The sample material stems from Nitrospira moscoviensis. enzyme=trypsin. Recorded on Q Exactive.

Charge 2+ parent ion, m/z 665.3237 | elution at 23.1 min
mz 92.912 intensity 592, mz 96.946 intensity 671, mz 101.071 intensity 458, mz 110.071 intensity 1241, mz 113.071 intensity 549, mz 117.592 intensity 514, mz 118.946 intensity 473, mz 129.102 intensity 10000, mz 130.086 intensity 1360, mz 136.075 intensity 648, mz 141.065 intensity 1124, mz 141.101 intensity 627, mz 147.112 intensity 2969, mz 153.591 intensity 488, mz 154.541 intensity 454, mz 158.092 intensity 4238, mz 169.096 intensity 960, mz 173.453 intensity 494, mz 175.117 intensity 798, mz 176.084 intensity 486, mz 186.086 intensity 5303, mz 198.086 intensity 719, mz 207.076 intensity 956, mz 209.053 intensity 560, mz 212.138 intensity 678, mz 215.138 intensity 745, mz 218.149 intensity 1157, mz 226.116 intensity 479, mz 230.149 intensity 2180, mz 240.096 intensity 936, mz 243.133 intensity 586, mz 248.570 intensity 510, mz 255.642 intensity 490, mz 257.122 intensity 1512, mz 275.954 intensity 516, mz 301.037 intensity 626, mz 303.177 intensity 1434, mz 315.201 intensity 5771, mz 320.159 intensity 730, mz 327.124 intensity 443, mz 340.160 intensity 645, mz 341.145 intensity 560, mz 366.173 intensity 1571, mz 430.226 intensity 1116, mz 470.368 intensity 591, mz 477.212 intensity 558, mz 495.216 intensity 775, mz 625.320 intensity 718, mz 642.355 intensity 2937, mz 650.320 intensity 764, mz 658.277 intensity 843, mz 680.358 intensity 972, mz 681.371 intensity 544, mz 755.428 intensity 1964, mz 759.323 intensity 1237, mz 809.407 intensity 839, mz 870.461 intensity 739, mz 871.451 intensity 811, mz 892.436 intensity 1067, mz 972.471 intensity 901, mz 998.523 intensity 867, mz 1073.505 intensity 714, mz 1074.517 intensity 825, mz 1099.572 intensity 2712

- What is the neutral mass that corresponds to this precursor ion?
  1328.633 Da [(m/z − 1.00728) × 2].

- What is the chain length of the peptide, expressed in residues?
  It contains 12 residues.

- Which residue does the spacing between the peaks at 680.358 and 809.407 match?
  Gap of 129.049 observed, consistent with residue mass 129.043 for glutamate (E).

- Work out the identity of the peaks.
  129.102 [y1-H2O]; 315.201 [y3]; 186.086 [b2]; 158.092 [a2]; 147.112 [y1]; 366.173 [int HID]; 257.122 [b3]; 130.086 [y1-NH3]; 110.071 [imm(H)]; 218.149 [y2]; 430.226 [y4]; 680.358 [y6]; 240.096 [b3-NH3]; 972.471 [y8]; 809.407 [y7]; 1074.517 [y9 iso1]; 495.216 [int EHID]; 1073.505 [y9]; 136.075 [imm(Y)]; 340.160 [b4-H2O]; 341.145 [b4-NH3]

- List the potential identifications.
  NAATYEHIDPAK
Estimated confidence: 99%
Competing matches: -
Further peaks fit a co-eluting peptide: TKTGADIPIEQR/2 at m/z 664.86, with 175.117 [y1]; 230.149 [b2]; 303.177 [y2]; 642.355 [y5]; 870.461 [y7]; 998.523 [y9]; 1099.572 [y10]